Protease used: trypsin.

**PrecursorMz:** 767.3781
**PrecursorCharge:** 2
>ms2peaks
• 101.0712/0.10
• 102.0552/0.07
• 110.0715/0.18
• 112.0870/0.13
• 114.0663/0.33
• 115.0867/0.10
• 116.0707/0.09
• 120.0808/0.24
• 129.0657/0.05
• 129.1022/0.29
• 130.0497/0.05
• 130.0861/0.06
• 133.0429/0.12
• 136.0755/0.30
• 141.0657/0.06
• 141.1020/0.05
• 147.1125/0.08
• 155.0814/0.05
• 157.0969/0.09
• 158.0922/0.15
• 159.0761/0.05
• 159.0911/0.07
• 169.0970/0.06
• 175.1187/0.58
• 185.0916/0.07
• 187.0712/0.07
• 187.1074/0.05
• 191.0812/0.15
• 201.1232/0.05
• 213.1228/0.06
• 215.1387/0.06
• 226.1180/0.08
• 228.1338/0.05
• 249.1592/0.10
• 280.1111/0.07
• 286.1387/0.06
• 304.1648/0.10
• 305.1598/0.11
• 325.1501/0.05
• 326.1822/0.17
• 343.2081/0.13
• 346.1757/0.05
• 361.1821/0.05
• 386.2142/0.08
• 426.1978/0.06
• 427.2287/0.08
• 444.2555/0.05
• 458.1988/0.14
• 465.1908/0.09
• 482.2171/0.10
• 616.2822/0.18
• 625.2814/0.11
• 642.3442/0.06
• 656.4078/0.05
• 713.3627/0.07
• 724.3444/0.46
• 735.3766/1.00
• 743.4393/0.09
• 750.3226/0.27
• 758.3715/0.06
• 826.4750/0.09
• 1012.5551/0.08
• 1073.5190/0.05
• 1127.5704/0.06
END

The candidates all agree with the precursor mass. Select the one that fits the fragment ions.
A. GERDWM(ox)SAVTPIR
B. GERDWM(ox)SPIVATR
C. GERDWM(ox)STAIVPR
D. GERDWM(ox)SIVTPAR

The answer is D. Matches (b and y ions) = 5 for A, 5 for B, 5 for C and 7 for D.

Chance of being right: 99%
Labelled peaks:
175.1187,y1
343.2081,y3
444.2555,y4
656.4078,y6
743.4393,y7
187.0712,b2
458.1988,b4
158.0922,y1-17
326.1822,y3-17
427.2287,y4-17
826.4750,y8-64
1012.5551,y9-64
159.0761,a2
735.3766,precursor-64(2+)
758.3715,precursor-18(2+)
102.0552,E immonium
112.0870,R-17 immonium
159.0911,W immonium